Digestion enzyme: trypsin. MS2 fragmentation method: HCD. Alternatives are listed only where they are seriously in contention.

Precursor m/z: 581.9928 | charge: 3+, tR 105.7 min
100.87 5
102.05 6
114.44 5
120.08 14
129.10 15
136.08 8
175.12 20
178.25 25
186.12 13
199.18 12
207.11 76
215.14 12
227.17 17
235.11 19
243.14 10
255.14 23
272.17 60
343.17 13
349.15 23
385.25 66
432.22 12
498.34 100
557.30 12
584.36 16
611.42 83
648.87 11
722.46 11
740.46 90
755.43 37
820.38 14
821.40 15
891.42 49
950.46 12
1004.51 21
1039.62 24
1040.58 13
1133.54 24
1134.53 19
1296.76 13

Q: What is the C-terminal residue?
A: R, arginine.

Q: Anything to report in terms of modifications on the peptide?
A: The answer is no.

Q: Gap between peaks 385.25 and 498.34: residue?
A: Observed difference: 113.09. Matching residue: leucine or isoleucine (L/I). Residue mass: 113.08.

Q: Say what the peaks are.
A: {"175.12": "y1+", "272.17": "y2+", "385.25": "y3+", "498.34": "y4+", "611.42": "y5+", "740.46": "y6+", "1039.62": "y9+", "584.36": "y10++", "1296.76": "y11+", "648.87": "y11++", "755.43": "y13++", "235.11": "b2+", "349.15": "b3+", "820.38": "b7+", "891.42": "b8+", "1004.51": "b9+", "1133.54": "b10+", "255.14": "y2-NH3+", "722.46": "y6-H2O+", "207.11": "a2+", "199.18": "LL-CO internal", "227.17": "LL internal", "102.05": "immonium E", "120.08": "immonium F"}

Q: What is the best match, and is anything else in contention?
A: SFNVEKDAIELLIPR (confidence 0.99)

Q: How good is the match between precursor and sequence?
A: Compared with the calculated m/z (581.9928), the error amounts to -0.1 ppm.

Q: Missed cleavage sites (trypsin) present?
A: The number of missed sites is 1: after K6.

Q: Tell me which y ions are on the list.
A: y1, y2, y3, y4, y5, y6, y9, y10, y11 and y13.

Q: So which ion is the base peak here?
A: You are looking at y4+ at m/z 498.34, which corresponds to the last 4 residues (LIPR), charge 1+.